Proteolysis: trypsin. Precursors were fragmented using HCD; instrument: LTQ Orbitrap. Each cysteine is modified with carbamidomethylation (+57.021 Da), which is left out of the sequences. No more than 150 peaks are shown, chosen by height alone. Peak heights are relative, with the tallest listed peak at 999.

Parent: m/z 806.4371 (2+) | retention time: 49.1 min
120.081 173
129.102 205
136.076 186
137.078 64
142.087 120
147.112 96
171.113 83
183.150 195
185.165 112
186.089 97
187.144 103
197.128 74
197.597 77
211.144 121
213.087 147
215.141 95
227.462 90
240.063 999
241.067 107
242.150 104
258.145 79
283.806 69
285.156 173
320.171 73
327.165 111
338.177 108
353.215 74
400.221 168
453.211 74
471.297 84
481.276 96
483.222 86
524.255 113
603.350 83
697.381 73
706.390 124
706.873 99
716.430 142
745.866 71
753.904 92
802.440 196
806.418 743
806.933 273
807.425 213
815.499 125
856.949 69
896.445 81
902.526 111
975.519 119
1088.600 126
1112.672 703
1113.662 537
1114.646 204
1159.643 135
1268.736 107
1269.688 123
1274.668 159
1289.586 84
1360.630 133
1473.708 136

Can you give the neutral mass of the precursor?
Evaluating 2 × (m/z − 1.00728) gives 1610.860 Da.

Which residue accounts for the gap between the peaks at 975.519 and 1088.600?
The gap amounts to 113.081; the matching residue is leucine or isoleucine (L/I) at residue mass 113.084.

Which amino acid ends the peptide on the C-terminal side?
K, that is, lysine.

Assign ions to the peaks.
y1 (147.112) | y5 (603.350) | y6 (716.430) | y7 (815.499) | y8 (975.519) | y9 (1088.600) | y10 (1159.643) | y11 (1274.668) | b3 (338.177) | b4 (453.211) | b5 (524.255) | b8 (896.445) | y1-H2O (129.102) | y13-H2O++ (753.904) | b3-H2O (320.171)

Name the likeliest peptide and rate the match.
SLHDALCVLQQTVK
How sure: 99%
Also possible: n/a

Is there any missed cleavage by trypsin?
No.

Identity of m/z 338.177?
Peak at m/z 338.177, assigned b3: the first 3 residues (SLH), charge 1+.

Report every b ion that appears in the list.
b3, b4, b5 and b8.

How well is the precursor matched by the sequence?
m/z calculated: 806.4298. Resulting error: +9.1 ppm.